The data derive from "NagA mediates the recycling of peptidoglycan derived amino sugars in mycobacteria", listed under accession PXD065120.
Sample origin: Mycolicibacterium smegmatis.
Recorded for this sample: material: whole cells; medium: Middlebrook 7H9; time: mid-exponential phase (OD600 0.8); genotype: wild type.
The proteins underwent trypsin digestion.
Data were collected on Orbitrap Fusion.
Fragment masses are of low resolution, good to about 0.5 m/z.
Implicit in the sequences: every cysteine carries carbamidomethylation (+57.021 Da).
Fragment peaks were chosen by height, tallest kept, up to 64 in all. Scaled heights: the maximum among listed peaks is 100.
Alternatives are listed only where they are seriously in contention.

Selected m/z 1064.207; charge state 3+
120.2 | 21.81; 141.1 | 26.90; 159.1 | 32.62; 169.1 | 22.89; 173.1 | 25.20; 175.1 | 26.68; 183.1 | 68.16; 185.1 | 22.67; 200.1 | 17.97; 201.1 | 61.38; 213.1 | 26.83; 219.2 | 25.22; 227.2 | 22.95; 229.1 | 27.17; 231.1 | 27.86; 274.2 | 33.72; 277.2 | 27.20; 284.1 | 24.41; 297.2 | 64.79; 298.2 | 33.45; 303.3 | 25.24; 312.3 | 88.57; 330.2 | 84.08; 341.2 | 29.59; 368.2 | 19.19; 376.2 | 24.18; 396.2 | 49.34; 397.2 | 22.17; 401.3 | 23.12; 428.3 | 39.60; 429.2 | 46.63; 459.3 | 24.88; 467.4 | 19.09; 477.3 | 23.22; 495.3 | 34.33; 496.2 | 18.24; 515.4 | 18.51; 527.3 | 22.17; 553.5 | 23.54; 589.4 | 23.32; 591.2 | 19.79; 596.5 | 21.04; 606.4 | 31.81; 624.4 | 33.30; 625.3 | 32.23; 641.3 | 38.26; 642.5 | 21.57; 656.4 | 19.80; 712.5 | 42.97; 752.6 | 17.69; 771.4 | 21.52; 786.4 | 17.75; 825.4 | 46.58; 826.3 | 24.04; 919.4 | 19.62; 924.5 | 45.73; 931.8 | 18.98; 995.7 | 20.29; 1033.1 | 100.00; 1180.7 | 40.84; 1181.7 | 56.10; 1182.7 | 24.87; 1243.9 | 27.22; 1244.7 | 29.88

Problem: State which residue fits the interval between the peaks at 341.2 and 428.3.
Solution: gap=87.1; residue=serine (S); residue mass=87.0

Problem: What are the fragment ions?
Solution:
mz,ion
284.1,y2
341.2,y3
428.3,y4
527.3,y5
641.3,y6
712.5,y7
825.4,y8
924.5,y9
995.7,y10
1180.7,y12
931.8,y18²⁺
1243.9,y24²⁺
201.1,b2
330.2,b3
429.2,b4
624.4,y6-NH3
183.1,b2-H2O
173.1,a2
401.3,a4
120.2,immonium F
826.3,y8 13C

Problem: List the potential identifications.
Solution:
1) VTEVFEPAQVVEFFATTDGQAVLANVSGHK - 99%

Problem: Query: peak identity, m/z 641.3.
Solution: The annotation at m/z 641.3 is y6, which stands for the last 6 residues (NVSGHK), charge 1+.

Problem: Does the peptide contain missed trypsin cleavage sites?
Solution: No site was missed.